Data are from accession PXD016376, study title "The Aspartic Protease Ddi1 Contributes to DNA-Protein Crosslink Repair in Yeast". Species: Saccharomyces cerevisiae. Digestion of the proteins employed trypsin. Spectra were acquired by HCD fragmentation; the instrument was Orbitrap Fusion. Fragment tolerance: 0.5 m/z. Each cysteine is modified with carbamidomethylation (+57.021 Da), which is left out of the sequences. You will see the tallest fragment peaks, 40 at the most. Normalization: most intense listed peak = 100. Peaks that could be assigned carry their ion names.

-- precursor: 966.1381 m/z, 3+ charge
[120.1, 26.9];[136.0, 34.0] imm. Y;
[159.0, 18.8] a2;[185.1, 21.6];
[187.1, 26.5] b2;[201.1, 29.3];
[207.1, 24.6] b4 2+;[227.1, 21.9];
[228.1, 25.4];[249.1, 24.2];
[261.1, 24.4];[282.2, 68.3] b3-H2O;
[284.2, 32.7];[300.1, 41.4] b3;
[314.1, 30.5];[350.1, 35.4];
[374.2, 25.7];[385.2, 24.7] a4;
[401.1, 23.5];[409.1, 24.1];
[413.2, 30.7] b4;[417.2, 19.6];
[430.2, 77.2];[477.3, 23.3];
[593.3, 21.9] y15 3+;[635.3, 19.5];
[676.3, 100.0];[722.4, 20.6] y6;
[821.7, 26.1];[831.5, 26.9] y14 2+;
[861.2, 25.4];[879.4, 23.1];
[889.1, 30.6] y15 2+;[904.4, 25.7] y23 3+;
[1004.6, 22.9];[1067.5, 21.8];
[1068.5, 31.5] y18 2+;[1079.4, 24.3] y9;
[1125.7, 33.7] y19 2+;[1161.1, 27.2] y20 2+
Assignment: VSLLYANETEN(+0.98)DILLKDELDEMAEK
Match probability: 80%
Other contenders: VSLLYAN(+0.98)ETENDILLKDELDEMAEK, 5%; other, 15%
Localization is not certain.
Protein: Plasma membrane-associated coenzyme Q6 reductase PGA3 (PGA3, Q12746)
Residues: 209-233
Protein's organism: Saccharomyces cerevisiae
Observed mass: 2895.392 Da